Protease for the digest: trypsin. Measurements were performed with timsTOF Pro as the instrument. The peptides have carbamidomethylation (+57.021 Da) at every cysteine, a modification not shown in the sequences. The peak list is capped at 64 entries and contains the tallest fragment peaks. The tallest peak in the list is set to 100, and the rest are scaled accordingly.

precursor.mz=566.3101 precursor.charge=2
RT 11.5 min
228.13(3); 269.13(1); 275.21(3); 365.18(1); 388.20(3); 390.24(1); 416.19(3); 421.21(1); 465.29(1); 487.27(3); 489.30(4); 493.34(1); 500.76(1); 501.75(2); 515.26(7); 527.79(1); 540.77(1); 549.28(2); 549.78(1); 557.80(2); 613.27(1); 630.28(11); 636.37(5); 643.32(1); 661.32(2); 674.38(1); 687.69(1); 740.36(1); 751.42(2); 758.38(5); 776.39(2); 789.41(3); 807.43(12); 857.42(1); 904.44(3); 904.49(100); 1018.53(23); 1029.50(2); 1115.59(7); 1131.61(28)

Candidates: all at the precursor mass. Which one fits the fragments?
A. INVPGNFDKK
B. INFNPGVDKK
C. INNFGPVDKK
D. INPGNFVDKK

D, sequence INPGNFVDKK. Totals of matched b and y ions: 6 for A, 8 for B, 8 for C and 10 for D.

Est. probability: 0.99
Peak labels:
228.13  b2
269.13  int NPG
275.21  y2
365.18  b4-NH3
390.24  y3
416.19  int PGNF
489.30  y4
500.76  y9-H2O^2+
515.26  int PGNFV
557.80  p-NH3^2+
630.28  int PGNFVD
636.37  y5
643.32  b6
807.43  y7
857.42  b8
904.49  y8
1018.53  y9
1131.61  p